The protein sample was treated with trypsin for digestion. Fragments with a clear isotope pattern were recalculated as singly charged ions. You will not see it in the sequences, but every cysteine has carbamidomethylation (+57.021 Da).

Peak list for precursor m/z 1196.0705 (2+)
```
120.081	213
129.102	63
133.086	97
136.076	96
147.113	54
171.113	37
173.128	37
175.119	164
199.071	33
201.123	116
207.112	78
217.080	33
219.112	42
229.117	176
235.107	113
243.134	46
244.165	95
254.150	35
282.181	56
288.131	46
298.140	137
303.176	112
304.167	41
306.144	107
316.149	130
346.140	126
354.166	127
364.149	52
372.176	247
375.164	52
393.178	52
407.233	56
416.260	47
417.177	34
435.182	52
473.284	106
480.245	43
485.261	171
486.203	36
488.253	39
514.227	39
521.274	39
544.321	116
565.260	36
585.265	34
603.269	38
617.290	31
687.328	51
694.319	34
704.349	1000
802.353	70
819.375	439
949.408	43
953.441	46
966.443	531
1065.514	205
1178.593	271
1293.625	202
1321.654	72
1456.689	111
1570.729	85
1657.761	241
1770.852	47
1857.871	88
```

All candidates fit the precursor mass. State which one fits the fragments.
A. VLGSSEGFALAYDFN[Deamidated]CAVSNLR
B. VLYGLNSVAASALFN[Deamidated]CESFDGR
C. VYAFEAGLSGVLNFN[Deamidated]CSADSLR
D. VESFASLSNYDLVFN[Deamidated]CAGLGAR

It's D: VESFASLSNYDLVFN[Deamidated]CAGLGAR. Matched b and y ions stand at 1 for A, 1 for B, 2 for C and 18 for D.

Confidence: 0.99
Peak identities:
y7	704.349
y9	966.443
y8	819.375
y11	1178.593
y15	1657.761
immonium F	120.081
y10	1065.514
y12	1293.625
b2	229.117
y1	175.119
b3-H2O	298.140
b3	316.149
int ESF-H2O	346.140
y6	544.321
a2	201.123
int SF	235.107
y3	303.176
y13	1456.689
int SFA	306.144
y5	473.284
immonium Y	136.076
y17	1857.871
y14	1570.729
int SF-CO	207.112
y8-NH3	802.353
int ESF	364.149
int SFAS	393.178
y7-NH3	687.328
y16	1770.852
y4	416.260
int SFA-H2O	288.131
y9-NH3	949.408
int FA	219.112
b6-H2O	603.269
int GL	171.113
int ES	217.080
int ES-H2O	199.071